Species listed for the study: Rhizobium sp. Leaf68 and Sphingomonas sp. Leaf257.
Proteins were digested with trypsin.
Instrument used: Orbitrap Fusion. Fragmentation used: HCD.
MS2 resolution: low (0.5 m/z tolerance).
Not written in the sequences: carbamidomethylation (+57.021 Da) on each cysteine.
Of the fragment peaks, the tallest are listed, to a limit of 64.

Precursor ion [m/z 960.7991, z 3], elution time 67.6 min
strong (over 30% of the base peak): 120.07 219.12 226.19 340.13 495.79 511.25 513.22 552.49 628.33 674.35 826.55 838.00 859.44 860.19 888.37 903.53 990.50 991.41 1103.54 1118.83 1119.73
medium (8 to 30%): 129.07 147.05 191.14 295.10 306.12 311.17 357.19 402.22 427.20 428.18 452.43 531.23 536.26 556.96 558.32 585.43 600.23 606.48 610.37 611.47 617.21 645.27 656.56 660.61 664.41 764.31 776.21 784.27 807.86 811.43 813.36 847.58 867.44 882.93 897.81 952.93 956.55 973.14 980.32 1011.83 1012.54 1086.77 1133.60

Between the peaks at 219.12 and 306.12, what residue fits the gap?
Observed 87.00, residue mass 87.03, matched to serine (S).

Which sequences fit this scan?
FASPQNPVQM(ox)LTGSSTDISTQYHQVK (confidence 0.99)

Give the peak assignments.
* 120.07 = Imm-F
* 129.07 = y1-H2O+
* 147.05 = y1+
* 191.14 = a2+
* 219.12 = b2+
* 306.12 = b3+
* 357.19 = y3-NH3+
* 452.43 = y7++
* 495.79 = y8++
* 511.25 = y4+
* 513.22 = b5-H2O+
* 531.23 = b5+
* 552.49 = y9++
* 645.27 = b6+
* 674.35 = y5+
* 776.21 = y14++
* 813.36 = a8+
* 826.55 = y15++
* 859.44 = y23+++
* 882.93 = y16++
* 888.37 = y24+++
* 903.53 = y7+
* 956.55 = y17++
* 990.50 = y8+
* 991.41 = y8+ iso1
* 1103.54 = y9+
* 1118.83 = y20++